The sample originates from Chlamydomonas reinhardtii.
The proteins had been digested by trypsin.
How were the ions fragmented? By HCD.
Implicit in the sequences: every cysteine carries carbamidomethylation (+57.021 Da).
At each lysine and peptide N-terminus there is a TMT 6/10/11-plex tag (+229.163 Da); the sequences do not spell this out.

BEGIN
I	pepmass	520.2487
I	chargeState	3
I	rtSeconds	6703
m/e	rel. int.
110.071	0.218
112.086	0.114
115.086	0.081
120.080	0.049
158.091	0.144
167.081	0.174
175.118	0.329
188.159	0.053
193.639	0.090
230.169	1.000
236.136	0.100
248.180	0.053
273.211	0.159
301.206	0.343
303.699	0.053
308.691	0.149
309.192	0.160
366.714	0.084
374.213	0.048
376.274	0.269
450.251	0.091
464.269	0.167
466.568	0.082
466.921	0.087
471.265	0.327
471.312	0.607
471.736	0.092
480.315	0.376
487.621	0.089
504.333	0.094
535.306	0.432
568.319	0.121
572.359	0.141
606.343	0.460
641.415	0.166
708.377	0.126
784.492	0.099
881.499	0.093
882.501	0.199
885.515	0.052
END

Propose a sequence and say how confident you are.
AYAAM[Oxidation]AS[Phospho]PPAAGR
Reliability: confident, 99%

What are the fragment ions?
112.09 is R-NH3 immonium, 158.09 is y1-NH3, 175.12 is y1, 230.17 is whole tag, 236.14 is y5++, 273.21 is a1, 301.21 is b1, 374.21 is y4, 464.27 is b2, 471.27 is y5, 535.31 is b3, 568.32 is y6, 606.34 is b4, 708.38 is y8-H3PO4

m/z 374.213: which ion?
m/z 374.213: y4, the last 4 residues (AAGR), charge 1+.